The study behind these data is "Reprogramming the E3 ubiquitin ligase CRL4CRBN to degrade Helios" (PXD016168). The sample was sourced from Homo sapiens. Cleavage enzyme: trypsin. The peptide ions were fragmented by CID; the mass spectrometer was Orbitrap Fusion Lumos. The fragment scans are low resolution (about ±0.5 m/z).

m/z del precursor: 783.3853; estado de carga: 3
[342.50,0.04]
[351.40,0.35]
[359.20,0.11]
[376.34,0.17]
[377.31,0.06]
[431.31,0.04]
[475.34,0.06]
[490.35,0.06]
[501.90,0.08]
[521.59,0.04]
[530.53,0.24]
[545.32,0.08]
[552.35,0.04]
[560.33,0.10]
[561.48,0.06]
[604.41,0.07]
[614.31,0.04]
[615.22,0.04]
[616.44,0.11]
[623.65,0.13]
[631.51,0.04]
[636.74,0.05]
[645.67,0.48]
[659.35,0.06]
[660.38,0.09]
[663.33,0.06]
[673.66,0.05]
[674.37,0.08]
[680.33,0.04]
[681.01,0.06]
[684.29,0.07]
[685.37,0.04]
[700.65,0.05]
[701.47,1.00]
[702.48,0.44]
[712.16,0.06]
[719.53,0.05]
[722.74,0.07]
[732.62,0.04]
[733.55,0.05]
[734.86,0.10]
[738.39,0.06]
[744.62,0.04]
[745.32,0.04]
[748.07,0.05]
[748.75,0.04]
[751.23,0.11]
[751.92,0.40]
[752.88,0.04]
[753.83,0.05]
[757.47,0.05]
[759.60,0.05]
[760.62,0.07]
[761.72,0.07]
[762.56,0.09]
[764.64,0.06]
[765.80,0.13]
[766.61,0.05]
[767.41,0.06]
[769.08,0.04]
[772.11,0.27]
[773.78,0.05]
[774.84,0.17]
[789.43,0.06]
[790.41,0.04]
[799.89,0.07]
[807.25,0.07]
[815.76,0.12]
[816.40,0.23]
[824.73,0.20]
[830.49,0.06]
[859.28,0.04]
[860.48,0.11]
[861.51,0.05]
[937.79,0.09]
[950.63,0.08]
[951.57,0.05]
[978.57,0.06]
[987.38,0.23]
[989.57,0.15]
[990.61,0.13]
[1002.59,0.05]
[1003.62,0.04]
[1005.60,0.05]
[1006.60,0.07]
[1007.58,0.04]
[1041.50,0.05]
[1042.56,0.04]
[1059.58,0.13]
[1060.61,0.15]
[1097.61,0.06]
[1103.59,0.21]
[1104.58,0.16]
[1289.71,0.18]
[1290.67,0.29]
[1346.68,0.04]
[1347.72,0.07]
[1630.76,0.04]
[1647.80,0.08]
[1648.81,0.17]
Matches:
#1 (+229.16)-SLTEEAENWGDGEPNNK(+229.16) (confidence 99%)
PTMs: a TMT 6/10/11-plex tag on the N-terminus and a TMT 6/10/11-plex tag on K17 | Formula: C94[13C]8H156N24[15N]2O37 | Calculated mass: 2347.1334 Da | Intensity explained: 47% | Bonds covered: 12 of 16 | From protein: L-selectin (SELL, P14151) | Residues: 106-122 | Taxon: Homo sapiens | Residues whose order the peaks leave open: S1-E4, D11-G12
Annotated peaks: y4++ at 351.40, y1 at 376.34, y1 13C at 377.31, y2 at 490.35, y8++ at 530.53, b8++ at 552.35, y3 at 604.41, y9++ at 623.65, b9++ at 645.67, b4 at 660.38, y10++ at 680.33, y4 at 701.47, y4 13C at 702.48, b5 at 789.43, b5 13C at 790.41, b13++ at 824.73, y5 at 830.49, b6 at 860.48, b6 13C at 861.51, b16++ at 987.38, b7 at 989.57, y7 at 1002.59, y7 13C at 1003.62, y8 at 1059.58, b8 at 1103.59, b8 13C at 1104.58, b9 at 1289.71, b10 at 1346.68, b13-NH3 at 1630.76, b13 at 1647.80